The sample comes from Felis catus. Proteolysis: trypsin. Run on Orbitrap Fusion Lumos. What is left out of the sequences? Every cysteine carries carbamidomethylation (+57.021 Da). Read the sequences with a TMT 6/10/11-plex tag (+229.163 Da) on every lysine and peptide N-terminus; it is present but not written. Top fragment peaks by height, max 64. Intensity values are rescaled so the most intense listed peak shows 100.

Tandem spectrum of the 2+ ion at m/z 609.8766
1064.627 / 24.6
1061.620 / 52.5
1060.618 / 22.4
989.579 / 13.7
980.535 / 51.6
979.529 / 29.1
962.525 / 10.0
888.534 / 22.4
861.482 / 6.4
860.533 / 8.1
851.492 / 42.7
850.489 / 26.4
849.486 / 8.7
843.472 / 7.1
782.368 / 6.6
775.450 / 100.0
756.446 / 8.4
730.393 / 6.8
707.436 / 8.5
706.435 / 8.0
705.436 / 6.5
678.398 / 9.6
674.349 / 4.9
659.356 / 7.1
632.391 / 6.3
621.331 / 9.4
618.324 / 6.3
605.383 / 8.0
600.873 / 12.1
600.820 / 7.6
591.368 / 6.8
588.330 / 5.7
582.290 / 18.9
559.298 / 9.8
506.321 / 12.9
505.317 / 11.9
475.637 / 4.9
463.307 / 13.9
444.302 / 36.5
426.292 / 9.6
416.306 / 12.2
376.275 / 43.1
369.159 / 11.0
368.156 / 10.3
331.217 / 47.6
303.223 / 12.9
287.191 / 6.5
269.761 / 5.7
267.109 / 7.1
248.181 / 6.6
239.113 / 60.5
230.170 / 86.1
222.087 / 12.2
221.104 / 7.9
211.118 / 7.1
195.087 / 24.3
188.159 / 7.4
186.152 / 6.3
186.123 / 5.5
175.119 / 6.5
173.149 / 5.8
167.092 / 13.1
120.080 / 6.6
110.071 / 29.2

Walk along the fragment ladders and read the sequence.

The precursor is at m/z 609.8766, its charge is 2+, and its neutral mass is 1217.739 Da.

y series read C-terminus first; origin at water plus a proton (19.018):
y1 376.275: +357.257 = K(+229.16)
y2 463.307: +87.032 = S
y3 591.368: +128.061 = Q
y4 678.398: +87.030 = S
y5 775.450: +97.052 = P
y6 888.534: +113.084 = L/I
Remainder from the last y ion to MH+: 330.21 = T with the terminal +229.16

b ladder, read from the N-terminal end, beginning with a proton (1.007):
b1 331.217: +330.210 = T with the terminal +229.16
b2 444.302: +113.085 = L/I
b 756.446: +312.144 = an unassigned stretch
b 843.472: +87.026 = S
MH+ - H2O - last b ion: 357.26 = K(+229.16)

Match: TLPSQSK, calculated mass 1217.739 Da. Caveat: nothing in these steps tells L from I.

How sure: 99%
Fragment assignments:
- tag ion, 230.170
- a1, 303.223
- b1, 331.217
- y1, 376.275
- a2, 416.306
- b2-18, 426.292
- b2, 444.302
- y2, 463.307
- y3, 591.368
- prec-18^2, 600.873
- y4, 678.398
- b5, 756.446
- y5, 775.450
- b6, 843.472
- y6, 888.534